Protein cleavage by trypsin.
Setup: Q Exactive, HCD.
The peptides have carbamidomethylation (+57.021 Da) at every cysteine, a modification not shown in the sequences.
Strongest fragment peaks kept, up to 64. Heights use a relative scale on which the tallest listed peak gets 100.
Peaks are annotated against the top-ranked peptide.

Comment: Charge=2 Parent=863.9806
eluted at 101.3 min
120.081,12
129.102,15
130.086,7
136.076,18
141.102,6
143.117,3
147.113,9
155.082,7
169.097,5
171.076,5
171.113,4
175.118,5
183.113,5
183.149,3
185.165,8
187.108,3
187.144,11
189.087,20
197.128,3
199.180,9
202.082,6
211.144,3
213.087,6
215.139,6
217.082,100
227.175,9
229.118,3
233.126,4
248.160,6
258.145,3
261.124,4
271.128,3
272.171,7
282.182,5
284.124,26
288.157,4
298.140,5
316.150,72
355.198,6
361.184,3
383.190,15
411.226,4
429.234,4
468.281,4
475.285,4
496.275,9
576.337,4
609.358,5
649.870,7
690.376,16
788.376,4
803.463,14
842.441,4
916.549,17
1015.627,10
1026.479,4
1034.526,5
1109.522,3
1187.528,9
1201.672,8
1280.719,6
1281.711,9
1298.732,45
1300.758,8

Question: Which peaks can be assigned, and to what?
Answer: y1 +K 147.113, y2 +T 248.160, y4 +NL 475.285, y5 +T 576.337, y6 +N 690.376, y7 +L 803.463, y8 +L 916.549, y11 +GEV 1201.672, y12 +P 1298.732, y12++ 649.870, b2 +SE 217.082, b3 +V 316.150, b4 +L 429.234, y1-H2O 129.102, y1-NH3 130.086, y12-H2O 1280.719, y12-NH3 1281.711, b3-H2O 298.140, b4-H2O 411.226, a2 189.087, a3 288.157, int. PG 155.082, int. LP-CO 183.149, int. LT-CO 187.144, int. LT-H2O 197.128, int. LL-CO 199.180, int. LP 211.144, int. LT 215.139, int. LL 227.175, int. EV 229.118, int. PGE 284.124, int. PGEV 383.190, int. PGEVL 496.275, int. PGEVLL 609.358

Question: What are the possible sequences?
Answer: SEVLPGEVLLNTNLTK (prob. 99%)